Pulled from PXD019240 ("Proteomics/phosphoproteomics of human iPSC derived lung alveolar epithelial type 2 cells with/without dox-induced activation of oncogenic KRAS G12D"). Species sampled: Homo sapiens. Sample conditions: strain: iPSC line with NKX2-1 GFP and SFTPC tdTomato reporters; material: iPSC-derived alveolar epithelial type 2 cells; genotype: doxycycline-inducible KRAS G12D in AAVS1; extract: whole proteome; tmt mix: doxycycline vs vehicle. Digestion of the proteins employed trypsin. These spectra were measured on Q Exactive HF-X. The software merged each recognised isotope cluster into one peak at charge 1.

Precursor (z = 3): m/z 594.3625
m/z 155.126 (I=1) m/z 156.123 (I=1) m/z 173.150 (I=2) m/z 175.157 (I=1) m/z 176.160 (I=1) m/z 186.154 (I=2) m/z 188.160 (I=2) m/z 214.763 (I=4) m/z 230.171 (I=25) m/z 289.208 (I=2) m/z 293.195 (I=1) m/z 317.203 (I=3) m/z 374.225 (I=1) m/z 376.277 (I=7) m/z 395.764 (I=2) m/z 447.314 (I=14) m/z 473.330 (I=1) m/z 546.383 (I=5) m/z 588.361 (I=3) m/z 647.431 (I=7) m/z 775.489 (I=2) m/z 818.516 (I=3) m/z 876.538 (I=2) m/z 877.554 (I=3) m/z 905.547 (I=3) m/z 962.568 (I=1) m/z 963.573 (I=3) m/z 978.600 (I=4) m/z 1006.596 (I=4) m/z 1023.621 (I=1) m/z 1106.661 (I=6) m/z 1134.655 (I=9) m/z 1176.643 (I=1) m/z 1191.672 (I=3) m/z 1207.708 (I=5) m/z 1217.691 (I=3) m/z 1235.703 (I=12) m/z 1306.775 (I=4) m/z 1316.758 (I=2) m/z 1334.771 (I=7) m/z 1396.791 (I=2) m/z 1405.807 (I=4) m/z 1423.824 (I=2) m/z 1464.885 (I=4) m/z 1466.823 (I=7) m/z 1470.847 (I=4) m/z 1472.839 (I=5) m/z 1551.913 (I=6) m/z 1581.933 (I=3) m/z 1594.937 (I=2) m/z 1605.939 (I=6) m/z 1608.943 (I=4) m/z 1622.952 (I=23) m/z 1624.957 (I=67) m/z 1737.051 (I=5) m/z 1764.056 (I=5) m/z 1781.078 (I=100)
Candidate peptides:
  [TMT6plex]-SGSK[TMT6plex]STQTVAK[TMT6plex]: 0.99
Chemical formula: C68[13C]12H140N17[15N]3O24
Mass error: -0.4 ppm
Matched intensity: 60%
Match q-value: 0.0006
Source protein: Microtubule-associated protein 4 (MAP4, P27816)
What each peak is:
m/z 155.126 (I=1) [?] m/z 156.123 (I=1) [?] m/z 173.150 (I=2) [?] m/z 175.157 (I=1) [?] m/z 176.160 (I=1) [?] m/z 186.154 (I=2) [?] m/z 188.160 (I=2) [?] m/z 214.763 (I=4) [?] m/z 230.171 (I=25) [intact tag] m/z 289.208 (I=2) [a1] m/z 293.195 (I=1) [?] m/z 317.203 (I=3) [b1] m/z 374.225 (I=1) [b2] m/z 376.277 (I=7) [y1] m/z 395.764 (I=2) [?] m/z 447.314 (I=14) [y2] m/z 473.330 (I=1) [?] m/z 546.383 (I=5) [y3] m/z 588.361 (I=3) [parent-H2O^3+] m/z 647.431 (I=7) [y4] m/z 775.489 (I=2) [y5] m/z 818.516 (I=3) [b4] m/z 876.538 (I=2) [y6] m/z 877.554 (I=3) [a5] m/z 905.547 (I=3) [b5] m/z 962.568 (I=1) [?] m/z 963.573 (I=3) [y7] m/z 978.600 (I=4) [a6] m/z 1006.596 (I=4) [b6] m/z 1023.621 (I=1) [?] m/z 1106.661 (I=6) [a7] m/z 1134.655 (I=9) [b7] m/z 1176.643 (I=1) [?] m/z 1191.672 (I=3) [?] m/z 1207.708 (I=5) [a8] m/z 1217.691 (I=3) [b8-H2O] m/z 1235.703 (I=12) [b8] m/z 1306.775 (I=4) [a9] m/z 1316.758 (I=2) [b9-H2O] m/z 1334.771 (I=7) [b9] m/z 1396.791 (I=2) [?] m/z 1405.807 (I=4) [b10] m/z 1423.824 (I=2) [?] m/z 1464.885 (I=4) [y10] m/z 1466.823 (I=7) [?] m/z 1470.847 (I=4) [?] m/z 1472.839 (I=5) [?] m/z 1551.913 (I=6) [?] m/z 1581.933 (I=3) [?] m/z 1594.937 (I=2) [?] m/z 1605.939 (I=6) [?] m/z 1608.943 (I=4) [?] m/z 1622.952 (I=23) [?] m/z 1624.957 (I=67) [?] m/z 1737.051 (I=5) [?] m/z 1764.056 (I=5) [?] m/z 1781.078 (I=100) [parent]